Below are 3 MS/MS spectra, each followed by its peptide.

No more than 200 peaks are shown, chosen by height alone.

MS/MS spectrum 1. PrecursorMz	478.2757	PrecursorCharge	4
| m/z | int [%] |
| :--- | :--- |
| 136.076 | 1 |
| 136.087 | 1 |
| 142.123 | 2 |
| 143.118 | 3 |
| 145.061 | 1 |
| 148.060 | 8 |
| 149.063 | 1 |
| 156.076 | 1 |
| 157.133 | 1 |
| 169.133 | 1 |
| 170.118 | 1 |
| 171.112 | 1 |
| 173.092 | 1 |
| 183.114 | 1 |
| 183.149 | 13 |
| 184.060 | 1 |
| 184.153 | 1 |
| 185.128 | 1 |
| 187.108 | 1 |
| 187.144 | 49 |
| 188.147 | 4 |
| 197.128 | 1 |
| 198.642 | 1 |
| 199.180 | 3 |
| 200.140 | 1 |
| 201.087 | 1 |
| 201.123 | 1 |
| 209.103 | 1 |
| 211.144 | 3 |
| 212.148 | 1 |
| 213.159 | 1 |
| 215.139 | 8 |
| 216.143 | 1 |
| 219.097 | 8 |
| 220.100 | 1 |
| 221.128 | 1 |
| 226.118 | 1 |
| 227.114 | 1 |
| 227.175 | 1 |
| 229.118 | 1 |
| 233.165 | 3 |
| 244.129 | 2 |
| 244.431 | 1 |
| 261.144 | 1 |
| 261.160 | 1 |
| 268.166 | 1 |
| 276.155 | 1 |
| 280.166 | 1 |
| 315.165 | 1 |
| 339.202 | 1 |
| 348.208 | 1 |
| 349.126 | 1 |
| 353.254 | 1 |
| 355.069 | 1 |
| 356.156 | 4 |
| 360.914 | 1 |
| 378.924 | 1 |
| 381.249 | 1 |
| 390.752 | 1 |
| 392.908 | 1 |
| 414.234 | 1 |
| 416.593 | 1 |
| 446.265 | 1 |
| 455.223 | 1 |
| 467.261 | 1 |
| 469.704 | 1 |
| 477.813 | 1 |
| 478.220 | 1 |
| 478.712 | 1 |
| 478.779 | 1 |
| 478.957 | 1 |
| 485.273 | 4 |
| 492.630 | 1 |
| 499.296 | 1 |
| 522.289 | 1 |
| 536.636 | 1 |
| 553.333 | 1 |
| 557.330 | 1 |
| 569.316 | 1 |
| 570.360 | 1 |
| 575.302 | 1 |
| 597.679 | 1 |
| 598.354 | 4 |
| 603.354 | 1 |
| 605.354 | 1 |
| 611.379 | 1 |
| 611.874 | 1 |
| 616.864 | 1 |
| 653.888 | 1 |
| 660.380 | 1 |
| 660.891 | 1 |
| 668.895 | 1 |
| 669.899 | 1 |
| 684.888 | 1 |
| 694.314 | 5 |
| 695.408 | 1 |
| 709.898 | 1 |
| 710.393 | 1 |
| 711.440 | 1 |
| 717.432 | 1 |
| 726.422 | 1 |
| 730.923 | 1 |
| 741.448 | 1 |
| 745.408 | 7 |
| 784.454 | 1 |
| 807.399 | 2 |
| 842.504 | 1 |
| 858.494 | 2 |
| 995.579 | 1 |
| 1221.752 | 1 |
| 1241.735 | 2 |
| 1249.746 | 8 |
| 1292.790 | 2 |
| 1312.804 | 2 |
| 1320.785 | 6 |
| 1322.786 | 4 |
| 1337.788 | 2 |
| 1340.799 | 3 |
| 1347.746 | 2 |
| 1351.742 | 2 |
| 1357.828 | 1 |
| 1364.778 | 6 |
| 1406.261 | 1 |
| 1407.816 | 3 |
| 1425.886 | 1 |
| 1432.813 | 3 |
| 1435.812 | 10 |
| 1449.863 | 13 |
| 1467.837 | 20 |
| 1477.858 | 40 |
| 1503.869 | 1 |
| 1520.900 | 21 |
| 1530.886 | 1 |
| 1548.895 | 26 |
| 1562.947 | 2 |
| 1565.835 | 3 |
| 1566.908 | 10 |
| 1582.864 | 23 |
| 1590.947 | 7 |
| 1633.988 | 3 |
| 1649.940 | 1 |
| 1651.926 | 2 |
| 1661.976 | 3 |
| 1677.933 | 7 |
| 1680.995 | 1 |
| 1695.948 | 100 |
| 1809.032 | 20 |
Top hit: TLIDVARTSLRTKVHAE
Certainty: 90%
Modified residues: none
Error: -0.4 ppm
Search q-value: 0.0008
Protein match: T-complex protein 1 subunit zeta (CCT6A, P40227)
Assigned peaks:
148.060	y1
219.097	y2
356.156	y3
455.223	y4
684.888	y12(2+)
1467.837	y13
1582.864	y14
1695.948	y15
1809.032	y16
215.139	b2
201.087	y2-18
1351.742	y12-17
1565.835	y14-17
1677.933	y15-18
197.128	b2-18
605.354	b11-17(2+)
187.144	a2
143.118	internal VA-28
171.112	internal VA
183.114	internal SL-18
199.180	internal LI-28
201.123	internal SL
209.103	internal HA
227.175	internal LI
229.118	internal ID
149.063	y1 iso1
188.147	a2 iso1
216.143	b2 iso1
220.100	y2 iso1

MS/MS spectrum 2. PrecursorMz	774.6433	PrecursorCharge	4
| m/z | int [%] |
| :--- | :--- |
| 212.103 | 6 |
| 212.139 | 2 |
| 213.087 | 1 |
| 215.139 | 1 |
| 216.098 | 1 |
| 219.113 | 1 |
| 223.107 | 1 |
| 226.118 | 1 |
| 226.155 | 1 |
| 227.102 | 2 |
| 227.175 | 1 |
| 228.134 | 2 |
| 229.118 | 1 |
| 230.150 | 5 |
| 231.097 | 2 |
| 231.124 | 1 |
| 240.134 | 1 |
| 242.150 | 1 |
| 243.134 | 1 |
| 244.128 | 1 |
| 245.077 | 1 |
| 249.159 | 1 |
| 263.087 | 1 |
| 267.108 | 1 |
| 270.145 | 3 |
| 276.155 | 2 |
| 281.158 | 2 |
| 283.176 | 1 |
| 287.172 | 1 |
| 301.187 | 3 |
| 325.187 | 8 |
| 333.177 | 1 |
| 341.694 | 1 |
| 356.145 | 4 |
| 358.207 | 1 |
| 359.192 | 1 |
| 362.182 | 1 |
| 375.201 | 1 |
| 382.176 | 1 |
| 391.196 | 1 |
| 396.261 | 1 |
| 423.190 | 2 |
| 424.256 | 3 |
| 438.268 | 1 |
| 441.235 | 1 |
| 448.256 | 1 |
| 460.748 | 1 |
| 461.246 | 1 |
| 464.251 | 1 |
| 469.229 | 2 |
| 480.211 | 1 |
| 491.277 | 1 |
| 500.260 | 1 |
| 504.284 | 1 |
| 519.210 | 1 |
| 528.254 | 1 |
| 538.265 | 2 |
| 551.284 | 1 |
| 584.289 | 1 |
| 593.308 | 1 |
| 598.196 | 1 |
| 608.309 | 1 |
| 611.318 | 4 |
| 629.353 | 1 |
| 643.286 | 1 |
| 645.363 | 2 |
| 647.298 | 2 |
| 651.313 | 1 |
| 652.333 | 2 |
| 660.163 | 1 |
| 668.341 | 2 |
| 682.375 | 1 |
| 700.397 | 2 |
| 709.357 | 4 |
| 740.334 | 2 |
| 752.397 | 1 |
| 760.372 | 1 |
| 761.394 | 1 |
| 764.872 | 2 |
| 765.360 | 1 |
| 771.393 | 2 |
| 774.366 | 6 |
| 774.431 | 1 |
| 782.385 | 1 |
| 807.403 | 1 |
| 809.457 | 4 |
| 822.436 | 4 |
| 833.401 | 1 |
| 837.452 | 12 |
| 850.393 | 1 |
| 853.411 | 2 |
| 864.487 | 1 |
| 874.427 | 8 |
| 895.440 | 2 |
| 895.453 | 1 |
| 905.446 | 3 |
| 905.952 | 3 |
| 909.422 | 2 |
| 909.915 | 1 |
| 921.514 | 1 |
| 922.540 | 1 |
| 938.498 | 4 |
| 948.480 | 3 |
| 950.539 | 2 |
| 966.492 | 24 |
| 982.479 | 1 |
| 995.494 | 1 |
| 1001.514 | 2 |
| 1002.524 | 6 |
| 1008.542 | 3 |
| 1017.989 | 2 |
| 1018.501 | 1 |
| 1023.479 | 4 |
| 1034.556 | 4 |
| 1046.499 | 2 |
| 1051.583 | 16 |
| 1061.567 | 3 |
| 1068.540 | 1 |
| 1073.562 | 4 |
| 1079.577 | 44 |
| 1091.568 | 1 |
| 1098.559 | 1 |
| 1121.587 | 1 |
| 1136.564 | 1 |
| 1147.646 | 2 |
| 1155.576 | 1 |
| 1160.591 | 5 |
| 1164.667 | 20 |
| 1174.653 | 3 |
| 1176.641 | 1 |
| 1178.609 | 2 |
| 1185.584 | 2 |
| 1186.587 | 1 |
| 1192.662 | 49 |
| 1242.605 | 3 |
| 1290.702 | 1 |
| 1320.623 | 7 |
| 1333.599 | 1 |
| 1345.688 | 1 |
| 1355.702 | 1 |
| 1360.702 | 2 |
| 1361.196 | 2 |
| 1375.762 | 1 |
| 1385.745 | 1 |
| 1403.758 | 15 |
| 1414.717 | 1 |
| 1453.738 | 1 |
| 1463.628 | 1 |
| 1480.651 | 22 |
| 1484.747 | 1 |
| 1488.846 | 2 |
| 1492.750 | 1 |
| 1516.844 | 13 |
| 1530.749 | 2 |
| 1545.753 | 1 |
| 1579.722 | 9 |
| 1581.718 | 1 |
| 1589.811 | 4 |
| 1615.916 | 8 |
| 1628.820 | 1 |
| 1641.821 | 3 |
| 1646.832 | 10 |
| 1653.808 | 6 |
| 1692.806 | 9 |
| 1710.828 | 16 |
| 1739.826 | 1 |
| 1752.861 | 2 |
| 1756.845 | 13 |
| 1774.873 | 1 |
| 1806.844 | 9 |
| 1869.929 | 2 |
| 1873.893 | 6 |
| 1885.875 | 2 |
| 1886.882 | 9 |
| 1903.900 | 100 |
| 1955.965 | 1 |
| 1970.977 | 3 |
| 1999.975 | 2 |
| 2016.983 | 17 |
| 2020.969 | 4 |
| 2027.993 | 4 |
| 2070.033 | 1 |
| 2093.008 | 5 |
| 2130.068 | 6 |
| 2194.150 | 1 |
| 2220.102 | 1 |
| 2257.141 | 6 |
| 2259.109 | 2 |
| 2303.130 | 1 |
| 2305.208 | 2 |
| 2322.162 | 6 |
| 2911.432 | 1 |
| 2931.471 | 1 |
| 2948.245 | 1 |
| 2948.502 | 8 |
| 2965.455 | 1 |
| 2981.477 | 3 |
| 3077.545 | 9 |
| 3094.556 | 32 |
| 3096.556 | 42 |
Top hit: IAC[+57.0215]RKAHEILPNLVC[+57.0215]C[+57.0215]SAKNLRDIDE
Certainty: 99%
Modified residues: carbamidomethylation on C3, carbamidomethylation on C15 and carbamidomethylation on C16
Error: -1.1 ppm
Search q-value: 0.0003
Protein match: T-complex protein 1 subunit theta (CCT8, P50990)
Assigned peaks:
263.087	y2
647.298	y5
874.427	y7
1002.524	y8
1073.562	y9
1160.591	y10
1320.623	y11
1480.651	y12
1579.722	y13
1692.806	y14
1806.844	y15
1903.900	y16
2016.983	y17
2130.068	y18
2259.109	y19
2911.432	y24
629.353	b5
700.397	b6
837.452	b7
966.492	b8
1079.577	b9
1192.662	b10
645.363	b11(2+)
1403.758	b12
1516.844	b13
1615.916	b14
1360.702	b23(2+)
2948.502	b25
245.077	y2-18
1463.628	y12-17
1885.875	y16-18
1886.882	y16-17
1999.975	y17-17
2965.455	y25-17
682.375	b6-18
341.694	b6-18(2+)
948.480	b8-18
1061.567	b9-18
1174.653	b10-18
1385.745	b12-18
2931.471	b25-17
809.457	a7
938.498	a8
1051.583	a9
1164.667	a10
1375.762	a12
1488.846	a13
212.103	internal PN
215.139	internal EI-28
227.175	internal IL
228.134	internal NL
229.118	internal DI
243.134	internal EI
267.108	internal HE
287.172	internal SAK
325.187	internal LPN
424.256	internal PNLV
438.268	internal ILPN
584.289	internal PNLVC[+57.0215]
1361.196	b23(2+) iso1

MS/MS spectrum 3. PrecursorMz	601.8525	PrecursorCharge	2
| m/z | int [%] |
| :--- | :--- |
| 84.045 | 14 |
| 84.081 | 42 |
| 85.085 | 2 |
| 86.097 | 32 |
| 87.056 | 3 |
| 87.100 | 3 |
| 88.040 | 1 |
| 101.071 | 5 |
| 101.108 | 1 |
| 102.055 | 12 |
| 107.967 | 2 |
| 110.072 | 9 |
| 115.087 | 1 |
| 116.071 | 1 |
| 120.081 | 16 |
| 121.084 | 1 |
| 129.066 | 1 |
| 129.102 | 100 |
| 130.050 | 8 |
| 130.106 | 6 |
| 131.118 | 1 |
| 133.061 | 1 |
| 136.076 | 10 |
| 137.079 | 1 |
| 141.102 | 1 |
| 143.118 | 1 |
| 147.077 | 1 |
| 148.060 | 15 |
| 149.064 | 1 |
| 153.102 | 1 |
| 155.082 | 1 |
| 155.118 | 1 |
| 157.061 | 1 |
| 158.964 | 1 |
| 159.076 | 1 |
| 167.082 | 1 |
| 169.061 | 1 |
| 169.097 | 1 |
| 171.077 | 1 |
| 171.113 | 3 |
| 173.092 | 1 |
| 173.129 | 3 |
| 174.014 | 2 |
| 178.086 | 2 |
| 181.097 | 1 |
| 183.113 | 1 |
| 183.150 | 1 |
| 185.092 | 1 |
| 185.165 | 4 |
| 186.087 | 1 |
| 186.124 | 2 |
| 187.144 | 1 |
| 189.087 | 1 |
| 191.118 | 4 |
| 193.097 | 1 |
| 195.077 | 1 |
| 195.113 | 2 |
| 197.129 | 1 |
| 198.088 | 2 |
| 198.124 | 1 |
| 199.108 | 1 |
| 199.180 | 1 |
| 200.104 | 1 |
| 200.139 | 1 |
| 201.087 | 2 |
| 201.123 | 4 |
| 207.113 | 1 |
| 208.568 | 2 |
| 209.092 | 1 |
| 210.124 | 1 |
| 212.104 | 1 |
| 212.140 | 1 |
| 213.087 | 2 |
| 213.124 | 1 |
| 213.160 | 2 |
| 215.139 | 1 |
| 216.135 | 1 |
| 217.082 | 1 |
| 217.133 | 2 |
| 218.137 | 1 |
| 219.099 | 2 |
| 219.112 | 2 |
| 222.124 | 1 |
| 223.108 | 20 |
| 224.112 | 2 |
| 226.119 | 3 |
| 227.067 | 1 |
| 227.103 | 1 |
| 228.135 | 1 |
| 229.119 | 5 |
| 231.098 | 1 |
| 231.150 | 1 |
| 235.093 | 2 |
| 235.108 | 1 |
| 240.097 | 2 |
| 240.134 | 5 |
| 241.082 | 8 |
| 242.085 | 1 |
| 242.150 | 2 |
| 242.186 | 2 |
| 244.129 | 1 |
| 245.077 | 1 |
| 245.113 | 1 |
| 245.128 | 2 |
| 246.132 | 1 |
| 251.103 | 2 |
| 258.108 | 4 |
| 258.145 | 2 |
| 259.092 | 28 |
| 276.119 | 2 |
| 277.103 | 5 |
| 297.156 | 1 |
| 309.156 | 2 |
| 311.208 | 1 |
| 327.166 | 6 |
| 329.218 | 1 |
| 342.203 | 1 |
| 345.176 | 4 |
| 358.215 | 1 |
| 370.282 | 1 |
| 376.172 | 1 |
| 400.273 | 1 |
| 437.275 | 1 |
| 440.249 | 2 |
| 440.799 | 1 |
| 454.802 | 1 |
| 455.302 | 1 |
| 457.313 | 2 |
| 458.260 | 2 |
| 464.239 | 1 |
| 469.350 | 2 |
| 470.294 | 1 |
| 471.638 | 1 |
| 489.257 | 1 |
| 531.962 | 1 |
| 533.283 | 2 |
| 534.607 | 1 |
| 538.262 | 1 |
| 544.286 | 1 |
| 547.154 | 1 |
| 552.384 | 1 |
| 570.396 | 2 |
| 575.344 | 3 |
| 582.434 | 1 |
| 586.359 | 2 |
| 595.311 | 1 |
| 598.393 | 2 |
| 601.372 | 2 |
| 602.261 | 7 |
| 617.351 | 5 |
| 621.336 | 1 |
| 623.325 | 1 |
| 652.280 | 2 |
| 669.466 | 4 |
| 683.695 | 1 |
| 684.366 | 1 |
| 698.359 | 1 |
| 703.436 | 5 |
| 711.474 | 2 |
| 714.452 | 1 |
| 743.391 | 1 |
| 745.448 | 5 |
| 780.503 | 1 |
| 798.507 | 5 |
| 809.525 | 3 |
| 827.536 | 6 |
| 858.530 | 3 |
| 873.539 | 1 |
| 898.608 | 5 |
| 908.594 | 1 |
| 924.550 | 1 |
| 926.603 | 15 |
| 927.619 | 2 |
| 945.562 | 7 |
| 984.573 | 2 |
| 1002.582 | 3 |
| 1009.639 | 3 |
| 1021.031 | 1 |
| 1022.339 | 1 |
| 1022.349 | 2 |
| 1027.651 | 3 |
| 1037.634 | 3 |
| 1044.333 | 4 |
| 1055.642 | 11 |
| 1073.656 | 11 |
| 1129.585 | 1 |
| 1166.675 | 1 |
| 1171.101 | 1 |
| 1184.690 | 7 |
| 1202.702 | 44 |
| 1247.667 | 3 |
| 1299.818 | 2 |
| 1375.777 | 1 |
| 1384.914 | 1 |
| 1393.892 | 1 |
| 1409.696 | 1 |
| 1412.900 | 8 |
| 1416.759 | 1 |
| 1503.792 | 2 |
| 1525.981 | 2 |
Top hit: [+42.0106]-SKSLKKLVEE
Certainty: 99%
Modified residues: acetylation on the N-terminus
Error: -1.1 ppm
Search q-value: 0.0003
Protein match: Ras suppressor protein 1 (RSU1, Q15404)
Assigned peaks:
148.060	y1
277.103	y2
376.172	y3
489.257	y4
617.351	y5
745.448	y6
858.530	y7
945.562	y8
1073.656	y9
130.050	b1
258.145	b2
345.176	b3
458.260	b4
586.359	b5
714.452	b6
827.536	b7
926.603	b8
1055.642	b9
259.092	y2-18
240.134	b2-18
327.166	b3-18
440.249	b4-18
809.525	b7-18
908.594	b8-18
454.802	b8-18(2+)
1037.634	b9-18
102.055	a1
898.608	a8
1027.651	a9
1202.702	prec
311.208	internal KSL-18
329.218	internal KSL
342.203	internal LVE
370.282	internal LKK
457.313	internal KSLK
469.350	internal KKLV
470.294	internal KLVE
84.045	imm E-18
84.081	imm K-17
86.097	imm L/I
101.108	imm K
85.085	imm K-17 iso1
87.100	imm L/I iso1
149.064	y1 iso1
455.302	b8-18(2+) iso1

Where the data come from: The analysed material came from Homo sapiens. Recorded for this sample: strain: HEK 293T cells (expression host); material: purified recombinant Sgk3 protein; extract: GluC digest. The digesting enzyme was Glu-C. MS/MS acquired on Q Exactive. Fragment m/z values are singly charged equivalents where a charge could be assigned, and as recorded otherwise.